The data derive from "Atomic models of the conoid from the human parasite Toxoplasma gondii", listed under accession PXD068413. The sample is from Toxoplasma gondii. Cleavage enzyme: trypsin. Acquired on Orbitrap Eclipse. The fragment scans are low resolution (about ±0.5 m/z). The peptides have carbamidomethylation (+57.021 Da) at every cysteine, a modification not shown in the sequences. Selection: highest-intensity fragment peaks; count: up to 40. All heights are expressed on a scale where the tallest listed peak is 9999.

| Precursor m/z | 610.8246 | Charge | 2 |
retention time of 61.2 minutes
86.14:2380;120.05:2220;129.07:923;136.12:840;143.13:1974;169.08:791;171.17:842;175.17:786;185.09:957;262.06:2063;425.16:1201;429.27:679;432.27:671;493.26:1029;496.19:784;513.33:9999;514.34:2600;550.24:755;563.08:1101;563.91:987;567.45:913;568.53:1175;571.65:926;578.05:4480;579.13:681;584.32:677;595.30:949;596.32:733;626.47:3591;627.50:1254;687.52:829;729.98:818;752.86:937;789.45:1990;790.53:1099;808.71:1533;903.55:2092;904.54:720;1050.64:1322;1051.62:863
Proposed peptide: AVFNYIPSPGR
Assignment confidence: very high
Modified residues: none
Molecular formula: C57H85N15O15
Precursor error: -0.3 ppm
Bonds covered: 6 of 10
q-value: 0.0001
Precursor neutral mass: 1219.635 Da
Order not shown by the fragments: A1-V2, P7-G10
Labelled peaks: {"imm L/I": 86.14, "imm F": 120.05, "imm Y": 136.12, "a2": 143.13, "b2": 171.17, "y1": 175.17, "b4": 432.27, "y5-NH3": 496.19, "y5": 513.33, "y5 iso1": 514.34, "b5": 595.30, "y6": 626.47, "y6 iso1": 627.50, "y7": 789.45, "y7 iso1": 790.53, "y8": 903.55, "y8 iso1": 904.54, "y9": 1050.64, "y9 iso1": 1051.62}